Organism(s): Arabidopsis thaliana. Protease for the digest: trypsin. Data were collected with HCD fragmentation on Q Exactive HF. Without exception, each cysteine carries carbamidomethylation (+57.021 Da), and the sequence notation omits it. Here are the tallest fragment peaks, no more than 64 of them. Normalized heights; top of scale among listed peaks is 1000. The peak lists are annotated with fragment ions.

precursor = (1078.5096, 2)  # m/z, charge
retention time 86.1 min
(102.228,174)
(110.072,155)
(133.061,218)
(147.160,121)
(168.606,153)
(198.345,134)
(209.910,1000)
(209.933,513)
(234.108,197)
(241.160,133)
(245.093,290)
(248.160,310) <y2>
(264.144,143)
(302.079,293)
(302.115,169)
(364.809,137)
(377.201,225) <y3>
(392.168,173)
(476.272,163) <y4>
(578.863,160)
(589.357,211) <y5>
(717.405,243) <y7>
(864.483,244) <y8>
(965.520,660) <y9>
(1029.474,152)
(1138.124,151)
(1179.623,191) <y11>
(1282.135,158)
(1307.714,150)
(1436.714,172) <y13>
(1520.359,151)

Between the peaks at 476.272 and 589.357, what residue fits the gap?
The difference is 113.085, which corresponds to leucine or isoleucine (L/I), residue mass 113.084.

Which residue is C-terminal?
K, that is, lysine.

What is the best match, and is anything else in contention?
VDTEM(ox)QEQDVTFGALVETK
How sure: high, 99%

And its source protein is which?
AT-rich interactive domain-containing protein 6 (ARID6, C0SUW7), residues 2 to 20 (shared; other genes: 2).